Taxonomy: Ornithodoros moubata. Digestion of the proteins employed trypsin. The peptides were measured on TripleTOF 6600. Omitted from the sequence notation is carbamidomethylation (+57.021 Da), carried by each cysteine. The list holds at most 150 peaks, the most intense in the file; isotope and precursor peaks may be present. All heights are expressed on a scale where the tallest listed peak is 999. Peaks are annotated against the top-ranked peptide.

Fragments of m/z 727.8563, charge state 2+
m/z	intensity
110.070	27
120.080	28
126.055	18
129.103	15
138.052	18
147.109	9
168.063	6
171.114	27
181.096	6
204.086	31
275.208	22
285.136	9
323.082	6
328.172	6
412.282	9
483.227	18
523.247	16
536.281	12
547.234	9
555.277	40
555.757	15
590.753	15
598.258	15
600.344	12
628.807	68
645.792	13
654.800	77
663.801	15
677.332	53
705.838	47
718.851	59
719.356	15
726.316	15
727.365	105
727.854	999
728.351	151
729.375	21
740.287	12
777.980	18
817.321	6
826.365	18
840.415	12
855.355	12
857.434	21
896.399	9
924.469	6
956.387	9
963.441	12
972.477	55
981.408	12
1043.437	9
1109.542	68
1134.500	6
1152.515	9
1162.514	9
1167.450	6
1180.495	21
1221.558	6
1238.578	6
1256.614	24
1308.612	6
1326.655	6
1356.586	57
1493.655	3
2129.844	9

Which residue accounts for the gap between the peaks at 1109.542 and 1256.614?
A difference of 147.072 is observed; it matches phenylalanine (F), residue mass 147.068.

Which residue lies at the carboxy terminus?
The residue is lysine (K).

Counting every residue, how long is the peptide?
12 residues.

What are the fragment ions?
y2 275.208
y5 600.344
y7 857.434
y8 972.477
y9 1109.542
y9²⁺ 555.277
y10 1256.614
y10²⁺ 628.807
y11²⁺ 677.332
b4 483.227
b5 598.258
b7 855.355
b9 1043.437
b10 1180.495
b10²⁺ 590.753
b11 1308.612
b11²⁺ 654.800
y1-H2O 129.103
y7-NH3 840.415
y10-H2O 1238.578
b2-H2O 181.096
b3-H2O 328.172
b10-H2O 1162.514
b11-H2O²⁺ 645.792
a2 171.114
precursor-H2O²⁺ 718.851
precursor²⁺ 727.854
internal FH 285.136
imm H 110.070
imm F 120.080
precursor-H2O²⁺+i 719.356
precursor²⁺+i 728.351

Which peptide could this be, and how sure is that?
TPFHDQETSHKK
Match probability: 99%